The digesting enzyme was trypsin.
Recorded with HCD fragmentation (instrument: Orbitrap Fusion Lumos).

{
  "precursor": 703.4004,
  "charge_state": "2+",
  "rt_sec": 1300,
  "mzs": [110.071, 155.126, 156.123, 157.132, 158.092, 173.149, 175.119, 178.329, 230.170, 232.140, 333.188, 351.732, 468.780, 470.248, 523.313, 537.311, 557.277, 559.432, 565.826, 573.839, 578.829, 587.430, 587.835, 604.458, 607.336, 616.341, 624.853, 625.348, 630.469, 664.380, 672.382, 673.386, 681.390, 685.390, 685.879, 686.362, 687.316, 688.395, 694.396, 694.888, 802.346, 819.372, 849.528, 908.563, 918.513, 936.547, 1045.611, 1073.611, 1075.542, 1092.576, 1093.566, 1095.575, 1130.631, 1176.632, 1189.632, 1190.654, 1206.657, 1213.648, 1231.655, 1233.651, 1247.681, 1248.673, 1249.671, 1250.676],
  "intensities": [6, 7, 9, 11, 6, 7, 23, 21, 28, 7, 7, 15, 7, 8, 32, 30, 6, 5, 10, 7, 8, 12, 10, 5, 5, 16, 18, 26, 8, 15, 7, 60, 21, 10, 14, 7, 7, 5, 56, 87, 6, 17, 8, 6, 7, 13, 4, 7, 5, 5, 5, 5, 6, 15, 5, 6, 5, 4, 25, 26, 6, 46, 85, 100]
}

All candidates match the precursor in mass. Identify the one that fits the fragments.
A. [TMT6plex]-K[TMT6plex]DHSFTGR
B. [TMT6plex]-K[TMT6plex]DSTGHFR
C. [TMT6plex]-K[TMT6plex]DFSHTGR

The answer is C, [TMT6plex]-K[TMT6plex]DFSHTGR.

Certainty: 0.99
Ion assignments: 175.119 is y1+ | 232.140 is y2+ | 333.188 is y3+ | 470.248 is y4+ | 557.277 is y5+ | 819.372 is y7+ | 587.430 is b1+ | 849.528 is b3+ | 936.547 is b4+ | 468.780 is b4++ | 1073.611 is b5+ | 537.311 is b5++ | 587.835 is b6++ | 616.341 is b7++ | 158.092 is y1-NH3+ | 687.316 is y6-NH3+ | 802.346 is y7-NH3+ | 578.829 is b6-H2O++ | 607.336 is b7-H2O++ | 559.432 is a1+ | 908.563 is a4+ | 1045.611 is a5+ | 694.396 is parent-H2O++ | 694.888 is parent-NH3++ | 110.071 is imm. H | 230.170 is cleaved tag